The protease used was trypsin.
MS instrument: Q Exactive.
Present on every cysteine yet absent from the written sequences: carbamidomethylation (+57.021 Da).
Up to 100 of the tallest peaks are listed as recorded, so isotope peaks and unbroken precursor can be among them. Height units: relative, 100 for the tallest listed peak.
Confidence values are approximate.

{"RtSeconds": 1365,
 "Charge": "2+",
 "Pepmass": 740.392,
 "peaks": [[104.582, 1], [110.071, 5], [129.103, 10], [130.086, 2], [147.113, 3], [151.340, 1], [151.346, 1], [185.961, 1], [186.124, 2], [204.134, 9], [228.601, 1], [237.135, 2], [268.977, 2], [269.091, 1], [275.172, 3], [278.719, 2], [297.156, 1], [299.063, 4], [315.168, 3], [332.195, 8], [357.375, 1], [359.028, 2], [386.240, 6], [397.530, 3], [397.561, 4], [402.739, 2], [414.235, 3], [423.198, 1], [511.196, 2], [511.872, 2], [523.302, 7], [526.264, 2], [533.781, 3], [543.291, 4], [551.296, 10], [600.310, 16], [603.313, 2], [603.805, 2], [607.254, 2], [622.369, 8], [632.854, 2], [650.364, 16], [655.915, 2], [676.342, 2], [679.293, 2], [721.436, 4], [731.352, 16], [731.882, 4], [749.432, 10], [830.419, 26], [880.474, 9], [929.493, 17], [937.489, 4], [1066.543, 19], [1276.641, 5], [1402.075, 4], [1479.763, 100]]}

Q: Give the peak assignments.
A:
y1 +K: 147.113
y2 +G: 204.134
y3 +A: 275.172
y4 +G: 332.195
y6 +PN: 543.291
y7 +G: 600.310
y8 +M: 731.352
y9 +V: 830.419
y10 +V: 929.493
y11 +H: 1066.543
y11++: 533.781
y14++ +GEV: 676.342
b2 +KG: 186.124
b3 +E: 315.168
b4 +V: 414.235
b5 +H: 551.296
b6 +V: 650.364
b7 +V: 749.432
b8 +M: 880.474
b9 +G: 937.489
b12++ +PNG: 603.313
b13 +A: 1276.641
y1-H2O: 129.103
y1-NH3: 130.086
y6-NH3: 526.264
b3-H2O: 297.156
a4: 386.240
a5: 523.302
a6: 622.369
a7: 721.436
parent-NH3++: 731.882
int(VH): 237.135
int(GEVH): 423.198
Imm-H: 110.071

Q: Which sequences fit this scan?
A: KGEVHVVMGPNGAGK (99%)

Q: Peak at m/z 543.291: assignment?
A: That peak, m/z 543.291, is y6: the last 6 residues (PNGAGK), charge 1+.

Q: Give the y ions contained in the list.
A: y1, y2, y3, y4, y6, y7, y8, y9, y10, y11 and y14.

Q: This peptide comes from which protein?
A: Component of SufBCD complex, ATP-binding component of ABC superfamily (sufC, A0A0B7GTI4, Treponema phagedenis), residues 29 to 43 (other genes whose proteins hold it: 1).

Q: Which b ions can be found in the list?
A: b2, b3, b4, b5, b6, b7, b8, b9, b12 and b13.